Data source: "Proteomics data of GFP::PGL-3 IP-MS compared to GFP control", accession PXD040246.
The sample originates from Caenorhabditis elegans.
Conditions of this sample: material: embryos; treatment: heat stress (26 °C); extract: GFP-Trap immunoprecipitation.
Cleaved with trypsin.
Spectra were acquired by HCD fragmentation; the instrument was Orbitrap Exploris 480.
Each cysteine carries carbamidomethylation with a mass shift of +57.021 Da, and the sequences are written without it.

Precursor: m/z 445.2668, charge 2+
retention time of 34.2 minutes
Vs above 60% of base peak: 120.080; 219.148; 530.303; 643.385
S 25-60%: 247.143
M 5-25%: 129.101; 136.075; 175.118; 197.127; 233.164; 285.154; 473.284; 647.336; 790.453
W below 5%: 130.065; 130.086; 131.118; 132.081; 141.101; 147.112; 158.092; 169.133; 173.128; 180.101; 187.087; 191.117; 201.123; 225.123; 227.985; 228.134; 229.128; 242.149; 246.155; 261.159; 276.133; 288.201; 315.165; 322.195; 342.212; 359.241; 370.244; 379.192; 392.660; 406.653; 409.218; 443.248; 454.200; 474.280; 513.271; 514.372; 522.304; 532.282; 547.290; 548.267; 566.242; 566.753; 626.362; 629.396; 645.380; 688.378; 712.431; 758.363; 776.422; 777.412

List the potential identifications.
1. VFIGNIAR	99%

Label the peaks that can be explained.
ion	m/z
imm(F)	120.080
y1-NH3	158.092
y1	175.118
a2	219.148
int. NI	228.134
y2-NH3	229.128
int. FI-CO	233.164
y2	246.155
b2	247.143
int. FI	261.159
int. IGN	285.154
y6²⁺	322.195
b3-H2O	342.212
y3	359.241
y4	473.284
y5-NH3	513.271
y5	530.303
b6-H2O	626.362
y6	643.385
y7	790.453

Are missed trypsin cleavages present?
None present.

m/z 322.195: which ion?
The peak at m/z 322.195 comes from y6²⁺, that is, the last 6 residues (IGNIAR), charge 2+.